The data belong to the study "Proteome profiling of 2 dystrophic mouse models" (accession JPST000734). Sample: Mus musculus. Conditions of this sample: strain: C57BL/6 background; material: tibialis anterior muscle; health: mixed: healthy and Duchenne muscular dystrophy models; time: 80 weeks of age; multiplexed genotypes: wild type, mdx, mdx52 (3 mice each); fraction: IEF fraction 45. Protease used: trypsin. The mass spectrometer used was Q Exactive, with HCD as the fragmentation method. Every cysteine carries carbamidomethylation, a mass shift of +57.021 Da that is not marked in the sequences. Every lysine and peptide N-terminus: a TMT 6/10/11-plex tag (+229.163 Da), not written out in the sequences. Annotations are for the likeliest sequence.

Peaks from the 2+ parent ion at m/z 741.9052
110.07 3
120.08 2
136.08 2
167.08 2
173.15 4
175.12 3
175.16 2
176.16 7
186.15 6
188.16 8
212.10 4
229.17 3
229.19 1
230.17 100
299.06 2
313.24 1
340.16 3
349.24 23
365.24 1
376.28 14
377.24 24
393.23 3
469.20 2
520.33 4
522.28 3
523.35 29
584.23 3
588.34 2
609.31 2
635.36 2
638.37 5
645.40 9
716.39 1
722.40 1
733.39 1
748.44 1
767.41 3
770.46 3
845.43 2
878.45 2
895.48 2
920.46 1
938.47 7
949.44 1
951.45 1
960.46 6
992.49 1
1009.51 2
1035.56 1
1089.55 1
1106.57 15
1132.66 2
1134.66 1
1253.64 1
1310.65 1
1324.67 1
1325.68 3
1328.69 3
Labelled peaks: imm(F) (120.08) | whole tag (230.17) | internal-PNQ (340.16) | a1 (349.24) | y1 (376.28) | b1 (377.24) | internal-PNQE (469.20) | y2 (523.35) | internal-PNQED (584.23) | b3 (588.34) | y3 (638.37) | b4 (716.39) | p-NH3^2 (733.39) | y4 (767.41) | b5 (845.43) | y5-NH3 (878.45) | y5 (895.48) | b6 (960.46) | y6-NH3 (992.49) | y6 (1009.51) | y7-NH3 (1089.55) | y7 (1106.57)
Peptide candidates:
  FPNQEDFK [0.99]
Modifications: only the fixed ones | Matched intensity: 70% | From protein: 2-methoxy-6-polyprenyl-1,4-benzoquinol methylase, mitochondrial (Coq5, Q9CXI0) | Location: 291-298 | Species: Mus musculus | Order not fixed by the main ion series: none